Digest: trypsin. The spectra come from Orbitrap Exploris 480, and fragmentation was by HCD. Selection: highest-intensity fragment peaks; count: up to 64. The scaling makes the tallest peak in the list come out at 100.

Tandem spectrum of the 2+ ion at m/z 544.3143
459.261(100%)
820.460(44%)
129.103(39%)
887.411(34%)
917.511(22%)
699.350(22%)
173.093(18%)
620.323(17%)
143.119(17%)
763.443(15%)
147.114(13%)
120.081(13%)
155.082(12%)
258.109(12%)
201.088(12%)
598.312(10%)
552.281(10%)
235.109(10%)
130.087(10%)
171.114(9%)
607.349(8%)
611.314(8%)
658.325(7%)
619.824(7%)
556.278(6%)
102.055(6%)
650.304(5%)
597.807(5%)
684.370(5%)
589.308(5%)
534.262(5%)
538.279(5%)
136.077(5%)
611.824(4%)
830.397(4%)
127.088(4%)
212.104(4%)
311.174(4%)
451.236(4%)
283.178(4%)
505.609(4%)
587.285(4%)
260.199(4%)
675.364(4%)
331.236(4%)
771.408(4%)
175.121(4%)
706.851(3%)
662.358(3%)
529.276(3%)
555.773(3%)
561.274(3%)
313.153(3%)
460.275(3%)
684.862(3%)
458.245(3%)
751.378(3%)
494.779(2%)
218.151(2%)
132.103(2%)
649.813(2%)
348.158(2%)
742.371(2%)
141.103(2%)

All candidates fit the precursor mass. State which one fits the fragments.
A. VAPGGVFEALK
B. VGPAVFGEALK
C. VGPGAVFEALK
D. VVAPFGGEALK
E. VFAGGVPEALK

(A)
The number of matched b and y ions is 11 for A, 6 for B, 7 for C, 5 for D and 5 for E.

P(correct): 99%
What each peak is: y9 2+ at 459.26, y8 at 820.46, y1-H2O at 129.10, y9 at 917.51, a2 at 143.12, y7 at 763.44, y1 at 147.11, F immonium at 120.08, int. PG at 155.08, y1-NH3 at 130.09, b2 at 171.11, y5 at 607.35, E immonium at 102.06, int. PG-CO at 127.09, int. PGG at 212.10, int. PGGV at 311.17, int. PGGVFE at 587.29, y2 at 260.20, y3 at 331.24, y4 at 460.28, int. PGGVF at 458.25, y10 2+ at 494.78, int. FEA at 348.16
Likely also present: AEGMFTFER, charge 2, m/z 544.25; its peaks: y1 at 175.12, b2 at 201.09, b3 at 258.11, y3 at 451.24, y4 at 552.28, y5 at 699.35, y7 at 887.41